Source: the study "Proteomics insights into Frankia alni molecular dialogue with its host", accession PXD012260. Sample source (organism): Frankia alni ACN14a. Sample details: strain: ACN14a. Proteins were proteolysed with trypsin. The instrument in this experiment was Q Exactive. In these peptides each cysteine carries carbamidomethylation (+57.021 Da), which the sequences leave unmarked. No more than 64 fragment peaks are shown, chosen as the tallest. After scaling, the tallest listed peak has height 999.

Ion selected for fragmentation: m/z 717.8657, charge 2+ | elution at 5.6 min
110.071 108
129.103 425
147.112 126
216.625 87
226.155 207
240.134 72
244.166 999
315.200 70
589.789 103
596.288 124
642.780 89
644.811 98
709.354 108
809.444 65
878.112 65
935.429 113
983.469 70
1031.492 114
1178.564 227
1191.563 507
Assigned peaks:
- 147.112: y1 +K
- 244.166: y2 +P
- 315.200: y3 +A
- 709.354: y6 +EQH
- 1031.492: y10
- 1178.564: y11 +F
- 589.789: y11^2
- 983.469: b9
- 1191.563: b11 +HA
- 596.288: b11^2
- 644.811: b12^2 +P
- 129.103: y1-H2O
- 226.155: y2-H2O
- 240.134: b2-NH3
- 110.071: immonium H
Proposed peptide: KQFGGHAEQHAPK
Confidence in the match: very strong
Elemental formula: C63H95N21O18; Precursor error: +0.3 ppm; Explained intensity: 89%; Bonds covered: 7 of 12; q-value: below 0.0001; Protein match: 6-phosphogluconate dehydrogenase (gnd, Q0RQF3); Location: 327-339; Species: Frankia alni; Measured neutral mass: 1433.717 Da